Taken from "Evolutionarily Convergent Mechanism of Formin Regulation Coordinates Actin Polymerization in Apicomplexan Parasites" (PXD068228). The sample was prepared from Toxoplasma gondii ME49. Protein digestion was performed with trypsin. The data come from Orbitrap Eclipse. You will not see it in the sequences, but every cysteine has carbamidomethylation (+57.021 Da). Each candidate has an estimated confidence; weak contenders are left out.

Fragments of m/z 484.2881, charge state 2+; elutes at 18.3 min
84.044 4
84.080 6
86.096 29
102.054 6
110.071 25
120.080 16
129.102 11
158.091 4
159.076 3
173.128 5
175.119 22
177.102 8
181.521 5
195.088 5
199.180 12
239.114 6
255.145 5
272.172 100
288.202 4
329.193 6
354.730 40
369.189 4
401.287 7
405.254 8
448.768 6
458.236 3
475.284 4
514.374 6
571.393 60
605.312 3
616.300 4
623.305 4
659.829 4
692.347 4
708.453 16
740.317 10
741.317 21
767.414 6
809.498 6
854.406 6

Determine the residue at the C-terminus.
Arginine, i.e. R.

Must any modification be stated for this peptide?
No, none to report.

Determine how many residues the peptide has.
Residues: 9.

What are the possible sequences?
1) ASTHGIIIR, almost certain

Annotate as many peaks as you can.
86.096: imm. L/I
110.071: imm. H
158.091: y1-17
159.076: b2
175.119: y1
195.088: int. HG
239.114: int. TH
288.202: y2
354.730: y6(2+)
401.287: y3
405.254: y7(2+)
448.768: y8(2+)
475.284: precursor-18(2+)
514.374: y4
571.393: y5
708.453: y6
809.498: y7